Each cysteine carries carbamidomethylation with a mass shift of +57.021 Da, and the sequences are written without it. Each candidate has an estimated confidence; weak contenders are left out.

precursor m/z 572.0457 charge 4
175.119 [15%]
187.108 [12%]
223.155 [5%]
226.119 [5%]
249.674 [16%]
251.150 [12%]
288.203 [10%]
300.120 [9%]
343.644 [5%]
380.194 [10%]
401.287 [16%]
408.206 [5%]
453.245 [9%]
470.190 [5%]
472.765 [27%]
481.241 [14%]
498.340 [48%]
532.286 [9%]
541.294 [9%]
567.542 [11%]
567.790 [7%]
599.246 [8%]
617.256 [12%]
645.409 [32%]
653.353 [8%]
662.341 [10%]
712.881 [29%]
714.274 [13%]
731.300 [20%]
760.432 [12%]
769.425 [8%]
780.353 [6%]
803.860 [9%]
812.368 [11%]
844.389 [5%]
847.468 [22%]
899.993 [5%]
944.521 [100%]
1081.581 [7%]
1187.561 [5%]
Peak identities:
ion	m/z
y1 +R	175.119
y2 +L	288.203
y3 +L	401.287
y4 +P	498.340
y4^2	249.674
y5 +F	645.409
y6 +D	760.432
y7 +S	847.468
y8 +P	944.521
y8^2	472.765
y9 +H	1081.581
y9^2	541.294
y12^2 +TEL	712.881
y13^2 +L	769.425
y9-H2O^2	532.286
y11-H2O^2	653.353
b4-NH3	470.190
b5-NH3	617.256
b6-NH3	731.300
b7-NH3	844.389
b10-NH3	1187.561
b14-NH3^2	812.368
precursor-H2O^4	567.542
precursor-NH3^4	567.790
internal-LH-CO	223.155
internal-LH	251.150
internal-PSD	300.120
internal-ELH	380.194
internal-TELH	481.241
Peptide matches:
#1 QDDKFNLTELHPSDFPLLR	0.99
Precursor error: +2.1 ppm
Matched intensity: 85%
Backbone bonds with an ion: 11 of 18
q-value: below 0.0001
Source protein: Ribosomal RNA large subunit methyltransferase J (rlmJ, A0A6L9JST6)
Position in protein: 110-128
Species: Photorhabdus laumondii
Order not fixed by the main ion series: Q1-N6, T8-L10

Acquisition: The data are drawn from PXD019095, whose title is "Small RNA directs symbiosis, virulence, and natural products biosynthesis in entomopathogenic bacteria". Material from Photorhabdus laumondii was analysed. The proteins were cleaved with trypsin. Note that the instrument was Q Exactive.